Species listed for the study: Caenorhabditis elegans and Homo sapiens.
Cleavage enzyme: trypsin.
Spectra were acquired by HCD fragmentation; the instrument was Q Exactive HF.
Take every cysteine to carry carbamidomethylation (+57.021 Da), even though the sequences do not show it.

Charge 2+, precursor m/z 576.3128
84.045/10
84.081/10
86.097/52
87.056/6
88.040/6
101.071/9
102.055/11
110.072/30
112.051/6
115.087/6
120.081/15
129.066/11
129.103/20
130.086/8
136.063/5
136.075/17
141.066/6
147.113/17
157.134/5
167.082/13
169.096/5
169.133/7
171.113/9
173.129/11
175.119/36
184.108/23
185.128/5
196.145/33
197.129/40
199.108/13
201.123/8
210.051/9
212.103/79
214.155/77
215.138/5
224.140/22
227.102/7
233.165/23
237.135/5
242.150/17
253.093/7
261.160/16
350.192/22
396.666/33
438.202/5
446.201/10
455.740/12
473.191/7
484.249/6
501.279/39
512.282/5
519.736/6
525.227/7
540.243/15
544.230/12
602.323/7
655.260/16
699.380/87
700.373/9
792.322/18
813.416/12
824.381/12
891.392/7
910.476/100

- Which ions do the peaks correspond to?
  175.119 y_1, 501.279 y_4, 602.323 y_5, 699.380 y_6, 350.192 y_6++, 813.416 y_7, 910.476 y_8, 455.740 y_8++, 512.282 y_9++, 242.150 b_2, 484.249 y_4-NH3, 224.140 b_2-H2O, 101.071 a_1, 214.155 a_2, 171.113 internal-PT-CO, 184.108 internal-PN-CO, 199.108 internal-PT, 212.103 internal-PN, 84.045 immonium Q-NH3, 86.097 immonium L/I, 87.056 immonium N

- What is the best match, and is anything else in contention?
  QLPNPTPTQR 99%

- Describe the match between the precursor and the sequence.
  Using the theoretical m/z of 576.3120, one obtains an error of +1.4 ppm.

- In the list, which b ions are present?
  b2.